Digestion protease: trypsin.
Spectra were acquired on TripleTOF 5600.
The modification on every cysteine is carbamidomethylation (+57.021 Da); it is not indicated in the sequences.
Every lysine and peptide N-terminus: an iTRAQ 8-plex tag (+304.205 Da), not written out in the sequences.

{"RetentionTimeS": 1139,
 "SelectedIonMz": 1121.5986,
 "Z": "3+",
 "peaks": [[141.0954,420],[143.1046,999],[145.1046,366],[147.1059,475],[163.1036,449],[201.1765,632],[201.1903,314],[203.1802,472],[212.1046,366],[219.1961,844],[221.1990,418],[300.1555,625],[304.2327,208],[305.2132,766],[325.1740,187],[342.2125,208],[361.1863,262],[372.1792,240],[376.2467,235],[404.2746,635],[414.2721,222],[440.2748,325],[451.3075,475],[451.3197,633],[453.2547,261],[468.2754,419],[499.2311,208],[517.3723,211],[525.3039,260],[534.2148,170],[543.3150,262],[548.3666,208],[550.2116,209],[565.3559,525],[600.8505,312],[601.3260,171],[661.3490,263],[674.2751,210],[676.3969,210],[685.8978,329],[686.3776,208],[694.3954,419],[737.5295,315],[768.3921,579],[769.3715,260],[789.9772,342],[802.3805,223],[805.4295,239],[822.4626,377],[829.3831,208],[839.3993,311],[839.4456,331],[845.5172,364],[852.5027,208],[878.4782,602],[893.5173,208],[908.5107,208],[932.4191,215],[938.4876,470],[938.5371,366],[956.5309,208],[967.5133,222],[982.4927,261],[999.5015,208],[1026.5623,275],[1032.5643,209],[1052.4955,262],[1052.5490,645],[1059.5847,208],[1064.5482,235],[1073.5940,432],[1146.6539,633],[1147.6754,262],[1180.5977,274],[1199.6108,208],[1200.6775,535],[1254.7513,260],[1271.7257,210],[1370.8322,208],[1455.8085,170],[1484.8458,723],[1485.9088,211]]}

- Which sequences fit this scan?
  KYGQDAVNVGDEGGFAPNIQENK [secure]

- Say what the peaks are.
  305.2132 -> intact tag, 451.3197 -> y1+, 468.2754 -> y5++, 525.3039 -> y6++, 565.3559 -> y2+, 600.8505 -> b5++, 676.3969 -> y3-H2O+, 685.8978 -> b7++, 694.3954 -> y3+, 805.4295 -> y4-NH3+, 822.4626 -> y4+, 878.4782 -> b11++, 1032.5643 -> y6-NH3+, 1064.5482 -> b15-H2O++, 1146.6539 -> y7+, 1200.6775 -> b5+, 1271.7257 -> b6+, 1484.8458 -> b8+